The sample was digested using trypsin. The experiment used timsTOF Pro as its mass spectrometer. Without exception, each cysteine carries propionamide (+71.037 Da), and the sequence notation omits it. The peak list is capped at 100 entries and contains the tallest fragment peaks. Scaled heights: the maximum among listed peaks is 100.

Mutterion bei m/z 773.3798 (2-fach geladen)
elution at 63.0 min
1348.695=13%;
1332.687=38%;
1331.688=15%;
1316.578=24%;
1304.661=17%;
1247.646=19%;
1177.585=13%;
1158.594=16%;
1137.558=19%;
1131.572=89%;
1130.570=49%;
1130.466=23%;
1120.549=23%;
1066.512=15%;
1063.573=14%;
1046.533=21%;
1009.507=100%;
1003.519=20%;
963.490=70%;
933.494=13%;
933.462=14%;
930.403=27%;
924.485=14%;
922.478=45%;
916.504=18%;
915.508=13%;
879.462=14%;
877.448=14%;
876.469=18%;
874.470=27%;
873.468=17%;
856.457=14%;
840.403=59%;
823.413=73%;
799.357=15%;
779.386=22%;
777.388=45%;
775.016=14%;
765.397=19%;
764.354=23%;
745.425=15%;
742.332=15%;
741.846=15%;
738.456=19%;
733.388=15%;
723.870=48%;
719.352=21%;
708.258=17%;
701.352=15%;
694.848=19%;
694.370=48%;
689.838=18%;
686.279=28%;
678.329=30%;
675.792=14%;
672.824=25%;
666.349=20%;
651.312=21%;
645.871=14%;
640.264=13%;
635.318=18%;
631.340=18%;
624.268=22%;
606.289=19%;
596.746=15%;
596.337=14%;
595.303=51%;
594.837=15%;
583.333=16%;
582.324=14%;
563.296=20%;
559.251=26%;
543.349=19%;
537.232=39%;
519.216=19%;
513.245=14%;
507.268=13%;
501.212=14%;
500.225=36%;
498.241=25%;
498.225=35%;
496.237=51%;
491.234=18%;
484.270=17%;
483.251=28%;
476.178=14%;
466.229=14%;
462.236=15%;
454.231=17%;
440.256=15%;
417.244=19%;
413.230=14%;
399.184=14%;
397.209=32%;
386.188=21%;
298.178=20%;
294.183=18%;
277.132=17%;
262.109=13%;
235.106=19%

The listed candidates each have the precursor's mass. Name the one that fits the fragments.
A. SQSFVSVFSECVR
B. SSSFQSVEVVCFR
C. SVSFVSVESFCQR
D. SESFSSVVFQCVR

B - SSSFQSVEVVCFR.

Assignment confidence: 99%
What each peak is:
b3+: 262.109
internal-FQSV: 462.236
y3+: 496.237
b5-H2O+: 519.216
b5+: 537.232
y4+: 595.303
b6+: 624.268
y5+: 694.370
parent-H2O++: 764.354
y6+: 823.413
y7+: 922.478
y8+: 1009.507
y9-NH3+: 1120.549
y9+: 1137.558